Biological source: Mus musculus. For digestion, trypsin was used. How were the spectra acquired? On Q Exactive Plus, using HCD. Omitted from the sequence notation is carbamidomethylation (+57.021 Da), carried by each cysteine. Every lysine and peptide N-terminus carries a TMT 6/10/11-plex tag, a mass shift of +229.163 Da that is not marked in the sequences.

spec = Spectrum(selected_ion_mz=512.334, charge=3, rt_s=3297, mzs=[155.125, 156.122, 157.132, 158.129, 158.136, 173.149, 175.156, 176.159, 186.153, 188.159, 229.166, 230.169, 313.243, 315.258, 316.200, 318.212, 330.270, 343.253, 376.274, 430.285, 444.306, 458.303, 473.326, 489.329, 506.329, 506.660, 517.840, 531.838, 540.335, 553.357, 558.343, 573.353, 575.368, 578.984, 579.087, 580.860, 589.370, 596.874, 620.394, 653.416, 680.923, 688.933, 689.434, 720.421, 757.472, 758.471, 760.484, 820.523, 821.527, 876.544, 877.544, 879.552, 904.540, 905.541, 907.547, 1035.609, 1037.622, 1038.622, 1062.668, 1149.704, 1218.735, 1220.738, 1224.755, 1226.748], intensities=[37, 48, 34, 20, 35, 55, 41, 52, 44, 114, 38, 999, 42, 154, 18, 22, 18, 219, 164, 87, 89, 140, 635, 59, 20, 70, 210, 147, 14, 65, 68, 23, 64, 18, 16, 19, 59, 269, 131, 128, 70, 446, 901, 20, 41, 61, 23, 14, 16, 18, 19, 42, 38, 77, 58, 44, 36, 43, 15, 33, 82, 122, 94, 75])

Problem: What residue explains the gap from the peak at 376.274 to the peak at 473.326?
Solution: Peak-to-peak difference 97.052; matches proline (P), residue mass 97.053.

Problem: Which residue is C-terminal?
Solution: Residue: lysine (K).

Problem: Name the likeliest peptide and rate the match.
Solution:
* LSQKFPK (0.99)

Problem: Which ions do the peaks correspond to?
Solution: cleaved tag = 230.169, a1 = 315.258, b1 = 343.253, y1 = 376.274, b2 = 430.285, b4++ = 458.303, y2 = 473.326, y4++ = 489.329, parent-H2O+++ = 506.329, parent-NH3+++ = 506.660, b5++ = 531.838, b3-H2O = 540.335, y5++ = 553.357, b3 = 558.343, internal-SQK = 573.353, y6++ = 596.874, y3 = 620.394, internal-SQKF = 720.421, b5 = 1062.668

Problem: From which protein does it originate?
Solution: Albumin (ALB, P02769, Bos taurus), residues 242 to 248.

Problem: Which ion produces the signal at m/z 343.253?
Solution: m/z 343.253 is identified as b1, representing the first residue (L), charge 1+.